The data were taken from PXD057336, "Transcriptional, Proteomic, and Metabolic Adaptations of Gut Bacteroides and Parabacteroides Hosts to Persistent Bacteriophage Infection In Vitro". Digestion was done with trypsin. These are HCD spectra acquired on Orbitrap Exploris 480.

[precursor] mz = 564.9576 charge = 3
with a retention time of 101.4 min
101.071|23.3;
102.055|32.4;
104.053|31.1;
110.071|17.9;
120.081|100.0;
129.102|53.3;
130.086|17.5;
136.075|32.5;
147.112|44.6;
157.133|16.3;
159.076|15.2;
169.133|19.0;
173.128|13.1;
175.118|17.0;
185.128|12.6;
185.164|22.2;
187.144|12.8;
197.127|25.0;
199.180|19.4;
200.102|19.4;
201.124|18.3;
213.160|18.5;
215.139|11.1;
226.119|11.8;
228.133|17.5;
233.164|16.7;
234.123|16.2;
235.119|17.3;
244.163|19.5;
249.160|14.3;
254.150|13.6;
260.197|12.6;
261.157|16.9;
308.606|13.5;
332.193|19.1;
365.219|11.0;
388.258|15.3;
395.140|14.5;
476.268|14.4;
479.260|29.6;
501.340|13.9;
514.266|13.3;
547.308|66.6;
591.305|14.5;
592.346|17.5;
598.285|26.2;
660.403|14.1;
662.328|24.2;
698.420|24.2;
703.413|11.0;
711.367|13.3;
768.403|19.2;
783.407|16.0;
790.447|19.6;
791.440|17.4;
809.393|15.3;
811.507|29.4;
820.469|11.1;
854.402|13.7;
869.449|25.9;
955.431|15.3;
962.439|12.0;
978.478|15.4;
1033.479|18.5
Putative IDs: {"ILANQAMAAFDAAVMR": "90%"}
Modified residues: none | Calculated mass: 1691.8487 Da | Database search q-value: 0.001 | Stretches of unproven order: I1-A9, A13-M15
Marked peaks: Imm-Q at 101.071; Imm-M at 104.053; Imm-F at 120.081; y1 at 175.118; a2 at 199.180; y4 at 476.268; y5 at 547.308; y6 at 662.328; y7 at 809.393
Probably co-isolated: APTAQEIEDM[Oxidation]LFANK/3 at m/z 565.27, with y1 at 147.112; y2 at 261.157; y3 at 332.193; y4 at 479.260; y5 at 592.346; b6 at 598.285; b7 at 711.367; y7 at 854.402; b9 at 955.431